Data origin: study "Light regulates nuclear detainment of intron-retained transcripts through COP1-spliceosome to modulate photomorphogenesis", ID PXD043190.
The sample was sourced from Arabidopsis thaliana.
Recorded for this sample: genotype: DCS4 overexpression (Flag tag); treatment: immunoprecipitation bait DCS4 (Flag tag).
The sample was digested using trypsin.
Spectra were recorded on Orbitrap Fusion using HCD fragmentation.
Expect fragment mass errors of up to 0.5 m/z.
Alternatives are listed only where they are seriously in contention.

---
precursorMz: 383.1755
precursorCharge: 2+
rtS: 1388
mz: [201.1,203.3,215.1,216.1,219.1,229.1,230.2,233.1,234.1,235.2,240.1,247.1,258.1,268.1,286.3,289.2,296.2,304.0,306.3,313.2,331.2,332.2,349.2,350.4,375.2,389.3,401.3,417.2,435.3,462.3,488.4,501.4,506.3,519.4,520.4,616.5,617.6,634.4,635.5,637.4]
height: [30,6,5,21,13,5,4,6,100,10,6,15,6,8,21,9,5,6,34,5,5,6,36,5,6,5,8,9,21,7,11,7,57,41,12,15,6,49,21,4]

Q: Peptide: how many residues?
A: Peptide length = 7 residues.

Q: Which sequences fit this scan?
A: MDGIDSK
P(correct): 0.99

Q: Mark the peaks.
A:
216.1  y2-H2O+
219.1  a2+
229.1  b2-H2O+
234.1  y2+
247.1  b2+
286.3  b3-H2O+
304.0  b3+
331.2  y3-H2O+
332.2  y3-NH3+
349.2  y3+
350.4  y3+ isotope
417.2  b4+
462.3  y4+
501.4  y5-H2O+
519.4  y5+
520.4  y5+ isotope
634.4  y6+
635.5  y6+ isotope

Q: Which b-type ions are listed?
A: b2, b3 and b4.